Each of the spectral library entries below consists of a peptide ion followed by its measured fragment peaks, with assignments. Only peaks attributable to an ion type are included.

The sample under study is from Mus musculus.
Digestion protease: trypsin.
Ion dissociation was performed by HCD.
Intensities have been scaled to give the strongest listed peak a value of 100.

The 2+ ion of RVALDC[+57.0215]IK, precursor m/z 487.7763
112.087  4% "immonium R-17"
129.102  51% "y1-18"
130.086  39% "y1-17"
133.043  32% "immonium C(cam)"
147.113  46% "y1"
229.118  3% "LD internal"
239.150  3% "b2-17"
242.186  2% "y2-18"
246.127  11% "C[+57.0215]I-28 internal"
256.177  2% "b2"
260.197  8% "y2"
274.122  2% "C[+57.0215]I internal"
276.065  3% "DC[+57.0215] internal"
278.166  5% "b5^2"
327.214  9% "b3"
412.303  4% "a4"
420.227  8% "y3"
423.270  3% "b4-17"
440.298  18% "b4"
479.263  3% "prec-17^2"
538.298  12% "b5-17"
555.325  100% "b5"
687.360  9% "a6"
698.329  6% "b6-17"
715.355  54% "b6"
719.375  2% "y6"
800.444  32% "a7"
818.443  2% "y7"
828.438  6% "b7"
Conf.: 99%

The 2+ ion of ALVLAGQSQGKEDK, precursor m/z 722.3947
101.071  4% "immonium Q"
129.066  2% "AG internal"
129.102  14% "y1-18"
130.086  5% "y1-17"
147.113  6% "y1"
157.134  52% "a2"
185.129  100% "b2"
185.165  16% "LV-28 internal"
186.088  6% "GQ internal"
186.124  6% "GK internal"
213.160  15% "LV internal"
216.098  4% "QS internal"
257.125  3% "AGQ internal"
262.140  10% "y2"
273.119  3% "GQS internal"
284.197  60% "b3"
344.156  2% "QSQ internal"
369.286  3% "a4"
373.172  6% "y3-18"
391.183  5% "y3"
397.281  6% "b4"
401.214  2% "SQGK internal"
430.193  4% "GKED internal"
488.738  3% "y9^2"
519.278  4% "y4"
524.258  5% "y10^2"
558.289  2% "y5-18"
576.299  15% "y5"
580.799  4% "y11^2"
581.302  5% "y11^2 isotope"
630.333  2% "y12^2"
630.833  2% "y12^2 isotope"
686.348  2% "y6-18"
687.330  5% "y6-17"
704.357  4% "y6"
773.381  2% "y7-18"
791.389  14% "y7"
902.416  5% "y8-17"
958.456  2% "y9-18"
959.449  3% "y9-17"
976.470  25% "y9"
1029.497  2% "y10-18"
1030.486  3% "y10-17"
1047.507  28% "y10"
1160.591  11% "y11"
1259.660  3% "y12"
1260.663  3% "y12 isotope"
Conf.: 99%